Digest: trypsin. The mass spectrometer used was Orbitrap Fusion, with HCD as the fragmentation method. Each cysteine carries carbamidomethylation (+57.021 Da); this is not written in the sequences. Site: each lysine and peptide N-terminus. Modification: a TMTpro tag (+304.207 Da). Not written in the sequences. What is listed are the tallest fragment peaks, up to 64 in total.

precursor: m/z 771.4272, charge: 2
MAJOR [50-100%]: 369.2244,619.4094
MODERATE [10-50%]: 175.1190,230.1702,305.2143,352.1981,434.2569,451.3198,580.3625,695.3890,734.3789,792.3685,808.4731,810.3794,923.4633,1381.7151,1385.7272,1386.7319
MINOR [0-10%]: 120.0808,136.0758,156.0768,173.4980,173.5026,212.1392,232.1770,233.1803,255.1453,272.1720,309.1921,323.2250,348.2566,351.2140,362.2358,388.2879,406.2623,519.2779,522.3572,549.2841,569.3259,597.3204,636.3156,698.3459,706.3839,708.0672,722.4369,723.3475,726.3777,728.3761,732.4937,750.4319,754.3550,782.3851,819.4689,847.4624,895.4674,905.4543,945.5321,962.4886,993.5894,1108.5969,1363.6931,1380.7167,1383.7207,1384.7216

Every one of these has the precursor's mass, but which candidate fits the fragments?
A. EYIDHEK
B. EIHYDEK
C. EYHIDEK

Option C.

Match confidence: 0.99
Interpreted peaks:
451.3198 → y1
434.2569 → b1
305.2143 → tag ion
734.3789 → b3
580.3625 → y2
695.3890 → y3
808.4731 → y4
597.3204 → b2
962.4886 → b5
706.3839 → a3
847.4624 → b4
406.2623 → a1
945.5321 → y5
1108.5969 → y6
136.0758 → Y immonium
569.3259 → a2
819.4689 → a4